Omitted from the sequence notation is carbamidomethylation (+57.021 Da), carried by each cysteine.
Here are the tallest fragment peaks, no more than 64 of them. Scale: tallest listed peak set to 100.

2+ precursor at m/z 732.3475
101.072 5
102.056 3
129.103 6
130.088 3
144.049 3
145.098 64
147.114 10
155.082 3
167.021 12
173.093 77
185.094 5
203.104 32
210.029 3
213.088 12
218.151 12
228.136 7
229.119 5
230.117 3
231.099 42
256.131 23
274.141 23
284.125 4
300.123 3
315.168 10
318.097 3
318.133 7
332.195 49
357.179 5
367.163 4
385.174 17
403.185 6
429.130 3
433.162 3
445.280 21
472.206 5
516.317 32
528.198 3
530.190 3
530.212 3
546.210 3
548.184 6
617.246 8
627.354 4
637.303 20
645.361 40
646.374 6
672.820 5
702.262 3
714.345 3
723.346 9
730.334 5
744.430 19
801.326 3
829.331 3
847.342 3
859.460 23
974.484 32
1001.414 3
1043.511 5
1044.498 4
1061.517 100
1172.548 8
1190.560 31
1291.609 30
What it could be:
- TATESDDVEAINAK (99%)
PTMs: none
Chemical formula: C59H98N16O27
Error: +1.2 ppm
Cleavages seen: 12 of 13
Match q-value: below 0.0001
Measured neutral mass: 1462.680 Da
Residues whose order the peaks leave open: T1-A2
What each peak is: y1 (147.11) | y2 (218.15) | y3 (332.20) | y4 (445.28) | y5 (516.32) | y6 (645.36) | y7 (744.43) | y8 (859.46) | y9 (974.48) | y10 (1061.52) | y11 (1190.56) | y12 (1291.61) | b2 (173.09) | b3 (274.14) | b4 (403.19) | y1-18 (129.10) | y1-17 (130.09) | y3-17 (315.17) | y6-18 (627.35) | y10-18 (1043.51) | y10-17 (1044.50) | y11-18 (1172.55) | y12-18(2+) (637.30) | y13-18(2+) (672.82) | b2-18 (155.08) | b3-18 (256.13) | b4-18 (385.17) | b5-18 (472.21) | b7-18 (702.26) | b8-18 (801.33) | b10-18 (1001.41) | a2 (145.10) | precursor-18(2+) (723.35) | internal-TE-28 (203.10) | internal-TE-18 (213.09) | internal-IN (228.14) | internal-VE (229.12) | internal-TE (231.10) | internal-TES-18 (300.12) | internal-SDD (318.10) | internal-TES (318.13) | internal-TESD (433.16) | imm E (102.06)

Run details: Enzyme: trypsin. The measurements were made on Q Exactive.